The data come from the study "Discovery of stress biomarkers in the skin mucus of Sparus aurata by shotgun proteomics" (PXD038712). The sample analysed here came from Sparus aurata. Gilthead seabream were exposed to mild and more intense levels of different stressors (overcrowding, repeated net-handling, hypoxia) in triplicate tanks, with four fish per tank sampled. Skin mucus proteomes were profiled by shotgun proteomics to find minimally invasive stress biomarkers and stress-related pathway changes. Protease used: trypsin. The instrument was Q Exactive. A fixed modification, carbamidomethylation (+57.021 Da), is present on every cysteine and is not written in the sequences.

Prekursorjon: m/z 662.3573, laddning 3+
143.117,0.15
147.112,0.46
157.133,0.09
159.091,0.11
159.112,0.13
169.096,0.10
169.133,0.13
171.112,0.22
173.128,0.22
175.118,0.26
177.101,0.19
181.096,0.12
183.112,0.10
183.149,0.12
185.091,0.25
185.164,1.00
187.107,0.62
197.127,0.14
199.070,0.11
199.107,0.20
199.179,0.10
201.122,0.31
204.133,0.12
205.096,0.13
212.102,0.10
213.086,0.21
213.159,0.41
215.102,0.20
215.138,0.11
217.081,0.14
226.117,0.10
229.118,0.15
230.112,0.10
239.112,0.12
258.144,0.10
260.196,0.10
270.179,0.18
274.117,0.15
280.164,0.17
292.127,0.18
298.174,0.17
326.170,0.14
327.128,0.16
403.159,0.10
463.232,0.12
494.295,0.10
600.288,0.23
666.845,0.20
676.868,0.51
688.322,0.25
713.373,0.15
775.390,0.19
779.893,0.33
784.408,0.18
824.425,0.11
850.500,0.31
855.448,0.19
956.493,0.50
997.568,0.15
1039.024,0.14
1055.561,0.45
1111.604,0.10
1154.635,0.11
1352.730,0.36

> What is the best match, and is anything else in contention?
1) VLGFSEPTVVTAALHCVGK (99%)

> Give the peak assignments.
143.117 LG-CO internal | 147.112 y1 | 171.112 LG internal | 173.128 TV-CO internal | 177.101 GF-CO internal | 181.096 PT-H2O internal | 183.112 TV-H2O internal | 185.164 a2 | 187.107 y2-NH3 | 199.070 SE-H2O internal | 199.107 PT internal | 201.122 TV internal | 204.133 y2 | 205.096 GF internal | 213.159 b2 | 217.081 SE internal | 270.179 b3 | 274.117 GFS-H2O internal | 280.164 PTV-H2O internal | 292.127 GFS internal | 298.174 PTV internal | 463.232 y4 | 600.288 y5 | 676.868 y13(2+) | 713.373 y6 | 784.408 y7 | 855.448 y8 | 956.493 y9 | 1055.561 y10 | 1154.635 y11 | 1352.730 y13

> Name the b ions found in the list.
b2 and b3.

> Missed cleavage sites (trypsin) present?
There are none.

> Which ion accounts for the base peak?
m/z 185.164 represents a2, namely the first 2 residues (VL), charge 1+, minus CO.

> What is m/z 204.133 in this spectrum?
Identity of m/z 204.133: y2 - the last 2 residues (GK), charge 1+.